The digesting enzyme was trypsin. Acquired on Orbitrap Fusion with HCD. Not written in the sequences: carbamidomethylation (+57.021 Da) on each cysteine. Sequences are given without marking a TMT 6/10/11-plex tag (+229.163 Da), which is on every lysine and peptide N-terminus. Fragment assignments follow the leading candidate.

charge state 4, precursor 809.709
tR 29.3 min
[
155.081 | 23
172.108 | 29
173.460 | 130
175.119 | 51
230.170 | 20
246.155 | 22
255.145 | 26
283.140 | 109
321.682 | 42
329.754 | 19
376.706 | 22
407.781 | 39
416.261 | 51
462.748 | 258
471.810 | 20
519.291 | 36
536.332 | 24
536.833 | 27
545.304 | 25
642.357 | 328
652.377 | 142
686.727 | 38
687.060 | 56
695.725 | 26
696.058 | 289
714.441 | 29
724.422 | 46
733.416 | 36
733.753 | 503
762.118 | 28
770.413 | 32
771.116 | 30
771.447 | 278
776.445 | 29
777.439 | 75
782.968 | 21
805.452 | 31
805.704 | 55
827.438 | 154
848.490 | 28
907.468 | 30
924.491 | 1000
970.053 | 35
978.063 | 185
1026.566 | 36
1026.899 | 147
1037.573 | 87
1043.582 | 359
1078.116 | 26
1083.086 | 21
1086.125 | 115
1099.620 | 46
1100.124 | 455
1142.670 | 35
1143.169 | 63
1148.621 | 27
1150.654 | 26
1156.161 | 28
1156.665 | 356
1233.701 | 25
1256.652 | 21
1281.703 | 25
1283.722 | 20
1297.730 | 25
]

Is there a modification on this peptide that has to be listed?
No, nothing to report.

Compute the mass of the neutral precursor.
3234.807 Da [(m/z − 1.00728) × 4].

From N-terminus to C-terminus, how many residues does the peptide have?
25 residues.

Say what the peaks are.
y1 (175.12), y2 (246.16), y4 (416.26), y5 (545.30), y6 (642.36), y6 2+ (321.68), y7 (770.41), y8 (827.44), y9 (924.49), y9 2+ (462.75), y10 (1037.57), y10 2+ (519.29), y11 (1150.65), y12 (1281.70), y20 2+ (1083.09), b3 2+ (407.78), b4 2+ (471.81), b5 2+ (536.33), b8 2+ (714.44), b13 2+ (978.06), b13 3+ (652.38), b14 2+ (1043.58), b14 3+ (696.06), b15 2+ (1100.12), b15 3+ (733.75), b16 2+ (1156.67), b16 3+ (771.45), b18 2+ (1233.70), b19 2+ (1297.73), y7-H2O 2+ (376.71), y9-NH3 (907.47), b10-NH3 2+ (782.97), b11-NH3 2+ (848.49), precursor-NH3 4+ (805.45), int PG (155.08), int PGQ (283.14), intact tag (230.17), b5 2+ isotope (536.83), precursor-NH3 4+ isotope (805.70)

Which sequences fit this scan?
KVQQELSRPGMLEMLLPGQPEAVAR
Confidence in the match: 99%

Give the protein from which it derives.
Glutathione synthetase (GSS, P48637), residues 306 to 330.